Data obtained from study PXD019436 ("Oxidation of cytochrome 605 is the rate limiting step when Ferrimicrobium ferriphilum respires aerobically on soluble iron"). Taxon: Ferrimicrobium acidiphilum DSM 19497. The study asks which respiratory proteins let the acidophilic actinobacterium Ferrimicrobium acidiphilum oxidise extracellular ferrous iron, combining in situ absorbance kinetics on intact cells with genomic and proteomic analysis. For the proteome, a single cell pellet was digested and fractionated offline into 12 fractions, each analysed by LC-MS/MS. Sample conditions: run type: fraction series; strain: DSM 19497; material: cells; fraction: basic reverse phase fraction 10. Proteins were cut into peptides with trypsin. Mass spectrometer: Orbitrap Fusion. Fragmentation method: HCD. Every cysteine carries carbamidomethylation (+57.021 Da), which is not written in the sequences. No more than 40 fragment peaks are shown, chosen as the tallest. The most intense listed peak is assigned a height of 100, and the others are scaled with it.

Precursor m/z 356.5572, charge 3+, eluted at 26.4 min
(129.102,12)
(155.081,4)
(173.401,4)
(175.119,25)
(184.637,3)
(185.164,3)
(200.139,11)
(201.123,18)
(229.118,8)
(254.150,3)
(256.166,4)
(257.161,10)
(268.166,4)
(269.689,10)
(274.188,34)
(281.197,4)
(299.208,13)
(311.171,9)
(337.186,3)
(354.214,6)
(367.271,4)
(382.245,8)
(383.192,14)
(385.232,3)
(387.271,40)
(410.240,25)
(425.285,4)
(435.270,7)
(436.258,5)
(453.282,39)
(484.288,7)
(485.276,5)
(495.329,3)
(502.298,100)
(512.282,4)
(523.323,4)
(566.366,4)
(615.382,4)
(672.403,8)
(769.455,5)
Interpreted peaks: y(4) at 502.298; y(3) at 387.271; b(5) at 453.282; y(2) at 274.188; y(1) at 175.119; internal ID-CO at 201.123; internal PGID at 383.192; b(3) at 299.208; b(2) at 200.139; y(2)-NH3 at 257.161; internal KVPG at 382.245; y(6) at 672.403; internal ID at 229.118; y(4)-H2O at 484.288; b(5)-H2O at 435.270; b(5)-NH3 at 436.258; y(4)-NH3 at 485.276; y(7) at 769.455; b(3)-H2O at 281.197; internal PG at 155.081; b(6) at 566.366; a(5) at 425.285; y(5) at 615.382; internal PGI at 268.166; internal VPG at 254.150; y(7)^2 at 385.232
Hits:
1) AKVPGIDLVR 0.99
Monoisotopic mass: 1066.6499 Da; Precursor mass error: -0.1 ppm; Explained intensity: 80%; Bonds covered: 8 of 9; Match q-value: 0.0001; Source protein: Glutamate-1-semialdehyde 2,1-aminomutase (hemL, A0A0D8FXG7); Location: 108-117; Observed mass: 1066.650 Da; Residues whose order the peaks leave open: A1-K2